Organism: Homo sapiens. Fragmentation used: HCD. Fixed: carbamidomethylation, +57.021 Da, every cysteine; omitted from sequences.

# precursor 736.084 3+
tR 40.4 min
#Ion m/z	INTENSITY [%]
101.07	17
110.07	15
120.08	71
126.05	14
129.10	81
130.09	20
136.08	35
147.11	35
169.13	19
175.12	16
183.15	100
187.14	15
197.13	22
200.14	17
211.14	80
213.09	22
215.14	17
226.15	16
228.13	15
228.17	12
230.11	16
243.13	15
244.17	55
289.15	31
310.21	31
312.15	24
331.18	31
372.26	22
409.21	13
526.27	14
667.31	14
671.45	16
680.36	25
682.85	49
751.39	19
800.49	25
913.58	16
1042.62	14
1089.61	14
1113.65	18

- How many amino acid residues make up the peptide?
  Its length is 21 residues.

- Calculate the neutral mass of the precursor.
  2205.230 Da, the result of (m/z minus 1.00728) times 3.

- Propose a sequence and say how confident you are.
  LPPDVSALATQAEIESIVKPK
Conf.: firm, 99%

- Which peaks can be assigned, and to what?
  183.15 a2+, 129.10 y1-H2O+, 211.14 b2+, 244.17 y2+, 147.11 y1+, 800.49 y7+, 680.36 b7+, 312.15 internal PDV, 372.26 y3+, 130.09 y1-NH3+, 1113.65 y10+, 101.07 imm(Q), 913.58 y8+, 226.15 y2-H2O+, 1042.62 y9+, 409.21 internal PPDV

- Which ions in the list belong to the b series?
  b2 and b7.

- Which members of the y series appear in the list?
  y1, y2, y3, y7, y8, y9 and y10.